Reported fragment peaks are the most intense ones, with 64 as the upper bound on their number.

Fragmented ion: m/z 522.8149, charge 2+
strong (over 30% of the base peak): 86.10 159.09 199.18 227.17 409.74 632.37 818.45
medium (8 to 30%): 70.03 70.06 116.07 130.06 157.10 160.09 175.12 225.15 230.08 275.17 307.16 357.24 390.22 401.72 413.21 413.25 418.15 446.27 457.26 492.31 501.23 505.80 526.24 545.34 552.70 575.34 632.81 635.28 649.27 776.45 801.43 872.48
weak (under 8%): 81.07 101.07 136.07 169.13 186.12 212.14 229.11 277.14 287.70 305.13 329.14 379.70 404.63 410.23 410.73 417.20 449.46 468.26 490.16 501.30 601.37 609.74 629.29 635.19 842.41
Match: LLWSVK(carb)QK (0.50) / LLWSVKQK(carb) (0.40)
The doubt is over which residue is modified.
Protein's organism: Haloferax mediterranei
Observed mass: 1043.615 Da
Identified fragments, taking the likeliest candidate:
| m/z | ion |
|---|---|
| 86.10 | imm L/I |
| 199.18 | a2 |
| 227.17 | b2 |
| 159.09 | imm W |
| 409.74 | y6++ |
| 818.45 | y6 |
| 632.37 | y5 |
| 413.25 | b3 |
| 446.27 | y3 |
| 275.17 | y2 |
| 457.26 | y7-H2O++ |
| 545.34 | y4 |
| 801.43 | y6-NH3 |
| 101.07 | imm Q |

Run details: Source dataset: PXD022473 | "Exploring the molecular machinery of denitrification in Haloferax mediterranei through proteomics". Sample: Haloferax mediterranei ATCC 33500. The sample: strain: R-4 (ATCC 33500); material: membrane fraction (detergent micelles); genotype: wild type; treatment: anaerobic with 50 mM nitrate (denitrifying); time: 6 days anaerobic incubation; medium: 20% salt water with 0.5% yeast extract; extract: Triton X-100 solubilised membrane proteins; method: reversed-phase peptide LC, positive ESI QTOF, Auto MS/MS. The enzyme used for digestion was trypsin. Fragmentation technique: CID.